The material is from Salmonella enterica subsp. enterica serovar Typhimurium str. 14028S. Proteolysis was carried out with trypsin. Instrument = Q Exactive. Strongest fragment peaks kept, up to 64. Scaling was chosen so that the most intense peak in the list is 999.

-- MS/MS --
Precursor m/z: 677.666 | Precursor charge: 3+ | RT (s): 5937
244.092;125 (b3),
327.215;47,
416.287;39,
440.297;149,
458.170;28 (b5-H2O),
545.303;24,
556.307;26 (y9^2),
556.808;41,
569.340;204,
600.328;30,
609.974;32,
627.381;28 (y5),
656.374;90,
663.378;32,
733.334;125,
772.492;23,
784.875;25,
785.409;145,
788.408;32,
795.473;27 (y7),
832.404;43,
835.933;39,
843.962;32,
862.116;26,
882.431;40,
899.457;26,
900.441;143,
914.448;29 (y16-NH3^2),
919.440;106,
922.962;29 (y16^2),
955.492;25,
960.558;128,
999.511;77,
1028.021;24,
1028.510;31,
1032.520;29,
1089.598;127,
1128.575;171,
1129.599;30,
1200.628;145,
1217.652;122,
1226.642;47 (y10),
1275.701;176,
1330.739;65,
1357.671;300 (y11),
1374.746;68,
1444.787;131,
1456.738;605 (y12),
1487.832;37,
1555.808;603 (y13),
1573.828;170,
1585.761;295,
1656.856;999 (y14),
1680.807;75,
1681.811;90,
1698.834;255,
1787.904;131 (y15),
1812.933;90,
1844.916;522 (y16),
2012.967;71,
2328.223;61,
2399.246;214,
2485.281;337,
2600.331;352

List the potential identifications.
* DAGMTVVMDRC[+57.0215]PAIEIPR - near certain

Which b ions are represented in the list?
b3.